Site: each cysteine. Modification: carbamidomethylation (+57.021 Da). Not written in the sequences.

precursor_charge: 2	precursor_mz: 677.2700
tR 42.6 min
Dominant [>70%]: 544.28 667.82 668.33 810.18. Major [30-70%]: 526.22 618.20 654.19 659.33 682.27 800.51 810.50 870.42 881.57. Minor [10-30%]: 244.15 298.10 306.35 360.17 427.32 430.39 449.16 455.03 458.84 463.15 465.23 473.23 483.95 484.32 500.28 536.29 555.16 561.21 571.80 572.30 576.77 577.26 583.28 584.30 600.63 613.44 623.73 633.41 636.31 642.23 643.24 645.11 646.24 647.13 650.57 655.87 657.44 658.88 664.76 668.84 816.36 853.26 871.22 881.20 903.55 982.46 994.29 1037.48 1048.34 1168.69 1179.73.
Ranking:
- EDDLAGANM(ox)DMR	almost certain
Error: -6.1 ppm
Cleavages seen: 5 of 11
Source protein: coproporphyrinogen oxidase (AB1Y20_003871, A0AB34J8I0)
Taxon: Prymnesium parvum
Peak labels:
mz,ion
667.82,parent-H2O++
544.28,b5
810.18,y7
526.22,b5-H2O
682.27,y5
881.57,y8
360.17,b3
306.35,y2
473.23,b4
1048.34,b10
583.28,b6-H2O
994.29,y9

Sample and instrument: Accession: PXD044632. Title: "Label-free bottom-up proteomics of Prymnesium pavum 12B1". Species of origin: Prymnesium parvum. Enzyme: trypsin. Data were collected with CID fragmentation on Orbitrap Fusion. MS2 resolution: low (0.5 m/z tolerance).